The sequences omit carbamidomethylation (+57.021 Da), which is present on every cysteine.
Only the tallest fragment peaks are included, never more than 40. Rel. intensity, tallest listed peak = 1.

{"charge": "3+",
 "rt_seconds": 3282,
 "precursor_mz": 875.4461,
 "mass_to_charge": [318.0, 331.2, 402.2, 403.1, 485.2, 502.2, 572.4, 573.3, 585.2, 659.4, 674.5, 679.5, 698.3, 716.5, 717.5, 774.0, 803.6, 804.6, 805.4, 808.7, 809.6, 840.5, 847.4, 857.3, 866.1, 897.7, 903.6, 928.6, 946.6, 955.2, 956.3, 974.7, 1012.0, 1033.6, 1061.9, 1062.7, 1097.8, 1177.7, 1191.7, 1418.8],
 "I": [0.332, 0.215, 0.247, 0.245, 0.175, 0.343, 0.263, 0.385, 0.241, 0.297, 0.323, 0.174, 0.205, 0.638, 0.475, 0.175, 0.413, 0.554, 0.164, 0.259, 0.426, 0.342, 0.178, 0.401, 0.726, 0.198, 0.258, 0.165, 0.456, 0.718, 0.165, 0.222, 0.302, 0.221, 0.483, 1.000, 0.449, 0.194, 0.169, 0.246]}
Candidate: MGELATLDDAFIRPSPSGGHLGGVAR (secure)
Mods: none | Molecular formula: C113H182N34O36S | Monoisotopic mass: 2623.3177 Da | Precursor mass error: -0.5 ppm | Cleavages seen: 12 of 25 | Protein: Protein kinase (H641_07682, U1F8D3) | Measured neutral mass: 2623.316 Da | Order taken from the database: M1-E3, D9-A10, F11-I12, P14-S15, P16-H20, L21-G22, G23-R26
Ions assigned:
b3 318.0
y4 402.2
b5 502.2
y6 572.4
b6-H2O 585.2
y14^2 674.5
b7-H2O 698.3
b7 716.5
y16^2 804.6
b15^2 809.6
y18^2 897.7
y19^2 955.2
y20^2 1012.0
y21^2 1061.9
y22^2 1097.8
y13 1191.7

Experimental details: The analysed material came from Cutibacterium granulosum DSM 20700. Digestion of the proteins employed trypsin. The instrument in this experiment was Orbitrap Fusion Lumos; ions were fragmented by CID. Expect fragment mass errors of up to 0.5 m/z.